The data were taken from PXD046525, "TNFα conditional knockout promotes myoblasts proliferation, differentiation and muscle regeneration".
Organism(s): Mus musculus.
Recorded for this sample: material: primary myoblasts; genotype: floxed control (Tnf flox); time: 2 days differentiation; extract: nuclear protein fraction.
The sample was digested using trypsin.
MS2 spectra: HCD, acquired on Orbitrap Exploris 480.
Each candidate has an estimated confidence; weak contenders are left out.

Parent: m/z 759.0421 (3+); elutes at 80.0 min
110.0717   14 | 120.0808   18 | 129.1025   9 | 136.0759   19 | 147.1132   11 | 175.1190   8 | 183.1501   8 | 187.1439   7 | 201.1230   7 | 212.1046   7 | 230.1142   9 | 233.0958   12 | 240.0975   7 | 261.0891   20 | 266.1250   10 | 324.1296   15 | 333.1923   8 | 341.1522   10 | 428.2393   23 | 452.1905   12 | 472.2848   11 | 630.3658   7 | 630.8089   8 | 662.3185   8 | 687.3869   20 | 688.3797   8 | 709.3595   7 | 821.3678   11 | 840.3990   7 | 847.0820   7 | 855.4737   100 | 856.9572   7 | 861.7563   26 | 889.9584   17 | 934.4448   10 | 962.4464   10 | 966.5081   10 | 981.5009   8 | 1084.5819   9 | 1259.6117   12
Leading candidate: MELSC[+57.0215]SLLEQTQPAGPSLWK [90%]
PTMs: carbamidomethylation on C5 | Theoretical neutral mass: 2274.1024 Da | Share of listed intensity explained: 51% | Bond coverage: 9 of 19
Peak assignments:
mz,ion
147.1132,y1 +K
333.1923,y2 +W
630.3658,y5 +PSL
687.3869,y6 +G
855.4737,y8 +PA
428.2393,y8 2+
1084.5819,y10 +TQ
261.0891,b2 +ME
821.3678,b7
934.4448,b8 +L
129.1025,y1-H2O
966.5081,y9-NH3
233.0958,a2
201.1230,LS internal
212.1046,QT-H2O internal
230.1142,QT internal